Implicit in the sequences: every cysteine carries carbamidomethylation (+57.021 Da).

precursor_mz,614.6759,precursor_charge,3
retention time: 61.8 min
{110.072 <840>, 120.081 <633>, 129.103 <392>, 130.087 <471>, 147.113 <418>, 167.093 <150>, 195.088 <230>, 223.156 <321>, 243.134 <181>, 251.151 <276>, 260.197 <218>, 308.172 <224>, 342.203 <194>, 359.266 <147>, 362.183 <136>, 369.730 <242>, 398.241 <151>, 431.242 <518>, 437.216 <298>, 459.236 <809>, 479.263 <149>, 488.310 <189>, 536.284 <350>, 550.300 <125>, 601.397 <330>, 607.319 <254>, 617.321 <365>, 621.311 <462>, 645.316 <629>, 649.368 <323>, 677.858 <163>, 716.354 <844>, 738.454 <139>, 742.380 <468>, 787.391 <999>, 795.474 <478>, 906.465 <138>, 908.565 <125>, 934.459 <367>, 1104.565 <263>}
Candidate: [Gln->pyro-Glu]-QPLHWAAFLGHLEVLK (99%)
Modified residues: cyclisation to pyroglutamate on the N-terminus; Elemental formula: C90H132N22O20; Calculated monoisotopic mass: 1840.9988 Da; Source protein: Serine/threonine-protein phosphatase 6 regulatory ankyrin repeat subunit C (ANKRD52, Q8NB46); Protein's organism: Homo sapiens; Precursor neutral mass: 1841.006 Da; Order not fixed by the main ion series: Q1-H4
Ion assignments: 147.113 = y1, 260.197 = y2, 359.266 = y3, 488.310 = y4, 601.397 = y5, 738.454 = y6, 369.730 = y6^2, 795.474 = y7, 398.241 = y7^2, 908.565 = y8, 459.236 = b4, 645.316 = b5, 716.354 = b6, 787.391 = b7, 934.459 = b8, 1104.565 = b10, 621.311 = b11^2, 677.858 = b12^2, 742.380 = b13^2, 129.103 = y1-18, 130.087 = y1-17, 431.242 = a4, 617.321 = a5, 906.465 = a8, 167.093 = int(GH-28), 195.088 = int(GH), 223.156 = int(LH-28), 243.134 = int(LE), 251.151 = int(LH), 308.172 = int(LGH), 342.203 = int(LEV), 437.216 = int(GHLE), 479.263 = int(HLEV), 110.072 = H immonium, 120.081 = F immonium

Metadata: Species sampled: Homo sapiens. Protease for the digest: trypsin. Precursors were fragmented using HCD.